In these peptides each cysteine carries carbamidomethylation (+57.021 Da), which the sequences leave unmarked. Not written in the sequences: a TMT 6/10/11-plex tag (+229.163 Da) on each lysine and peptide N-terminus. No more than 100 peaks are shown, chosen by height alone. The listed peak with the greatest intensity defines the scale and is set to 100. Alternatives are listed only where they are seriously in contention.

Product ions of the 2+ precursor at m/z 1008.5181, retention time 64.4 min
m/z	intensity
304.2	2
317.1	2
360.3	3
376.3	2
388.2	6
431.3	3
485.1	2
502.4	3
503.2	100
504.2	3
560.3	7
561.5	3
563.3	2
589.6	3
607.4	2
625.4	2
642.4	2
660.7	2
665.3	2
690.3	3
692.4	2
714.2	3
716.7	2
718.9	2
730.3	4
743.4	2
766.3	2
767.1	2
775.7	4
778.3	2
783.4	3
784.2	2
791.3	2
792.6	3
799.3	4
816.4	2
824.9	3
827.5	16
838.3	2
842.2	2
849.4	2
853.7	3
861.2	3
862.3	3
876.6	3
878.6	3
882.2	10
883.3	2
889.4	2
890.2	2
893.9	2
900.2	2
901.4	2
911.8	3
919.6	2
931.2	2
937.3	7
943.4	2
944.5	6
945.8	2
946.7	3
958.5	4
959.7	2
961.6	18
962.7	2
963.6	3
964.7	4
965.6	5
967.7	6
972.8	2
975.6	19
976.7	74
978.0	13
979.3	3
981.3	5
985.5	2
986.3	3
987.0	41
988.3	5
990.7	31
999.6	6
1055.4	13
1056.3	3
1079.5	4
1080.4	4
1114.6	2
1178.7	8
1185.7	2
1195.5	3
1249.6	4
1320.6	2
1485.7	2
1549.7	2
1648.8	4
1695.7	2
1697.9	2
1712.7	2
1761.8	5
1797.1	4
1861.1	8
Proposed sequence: M(ox)IAETSSGGVAANDVIVH
How sure: firm
Lower-ranked matches: none
Chemical formula: C82[13C]4H143N22[15N]O30S
Calculated mass: 2015.0196 Da
Protein match: Aldehyde dehydrogenase, dimeric NADP-preferring (ALDH3A1, P30838)
Measured neutral mass: 2015.022 Da
Marked peaks: 690.3 is b4, 791.3 is b5, 838.3 is y8, 878.6 is b6, 919.6 is y9-H2O, 965.6 is b7, 999.6 is p-H2O²⁺, 1079.5 is b9, 1178.7 is b10, 1249.6 is b11, 1320.6 is b12, 1549.7 is b14, 1648.8 is b15, 1761.8 is b16, 1861.1 is b17

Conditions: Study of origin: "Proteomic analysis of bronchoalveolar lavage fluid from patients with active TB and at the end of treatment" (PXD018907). organism=Homo sapiens. Sample conditions: material: bronchoalveolar lavage fluid supernatant; mixed groups: active TB pretreatment and end of treatment in one TMT set; extract: albumin and IgG depleted, C18 StageTip fractionated peptides; fraction: fraction 2. Peptides were produced with trypsin as the protease. Precursors were fragmented using CID; instrument: Orbitrap Fusion Lumos. The fragment scans are low resolution (about ±0.5 m/z).